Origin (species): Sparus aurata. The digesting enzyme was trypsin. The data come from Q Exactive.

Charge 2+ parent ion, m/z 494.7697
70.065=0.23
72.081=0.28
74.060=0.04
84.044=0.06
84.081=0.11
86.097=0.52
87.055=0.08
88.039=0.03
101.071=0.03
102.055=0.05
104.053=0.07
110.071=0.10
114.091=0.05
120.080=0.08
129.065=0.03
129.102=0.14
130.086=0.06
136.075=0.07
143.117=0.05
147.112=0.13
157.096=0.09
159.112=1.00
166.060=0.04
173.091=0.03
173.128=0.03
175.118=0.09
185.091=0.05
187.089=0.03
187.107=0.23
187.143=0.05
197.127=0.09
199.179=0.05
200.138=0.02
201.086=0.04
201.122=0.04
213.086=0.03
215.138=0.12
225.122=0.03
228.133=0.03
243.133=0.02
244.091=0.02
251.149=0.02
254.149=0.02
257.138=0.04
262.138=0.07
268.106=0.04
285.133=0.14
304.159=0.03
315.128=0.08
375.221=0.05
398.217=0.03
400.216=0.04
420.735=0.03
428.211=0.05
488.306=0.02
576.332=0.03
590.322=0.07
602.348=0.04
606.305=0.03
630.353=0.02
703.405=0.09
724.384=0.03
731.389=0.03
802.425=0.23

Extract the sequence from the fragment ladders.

The precursor ion at m/z 494.7697 carries charge 2+, so its neutral mass is 987.525 Da.

y ions: C-terminus first, starting mass water plus a proton (19.018):
y1 147.112: +128.094 = K
y2 262.138: +115.026 = D
y3 375.221: +113.083 = L/I
y4 488.306: +113.085 = L/I
y5 602.348: +114.042 = N
y6 731.389: +129.041 = E
y7 802.425: +71.036 = A
What is left from the last y ion to MH+: 186.11 = a gap (could be S + V, in either order)

So far the sequence reads {186.11}AENLLDK, with masses in place of the unread parts. L stands for leucine or isoleucine, which have the same mass.

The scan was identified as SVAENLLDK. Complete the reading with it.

186.11 Da is SV, whose residues add up to 186.100.
Its calculated mass is 987.524 Da, and the precursor gives 987.525.

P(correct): 99%
Annotated peaks: imm. V at 72.08; imm. E-18 at 84.04; imm. K-17 at 84.08; imm. L/I at 86.10; imm. N at 87.06; imm. D at 88.04; imm. E at 102.06; y1-18 at 129.10; y1-17 at 130.09; y1 at 147.11; a2 at 159.11; AE-28 internal at 173.09; b2 at 187.11; NL-28 internal at 200.14; AE internal at 201.09; NL internal at 228.13; EN internal at 244.09; y2 at 262.14; AEN internal at 315.13; y3 at 375.22; AENL internal at 428.21; y4 at 488.31; y5 at 602.35; y6 at 731.39; y7 at 802.43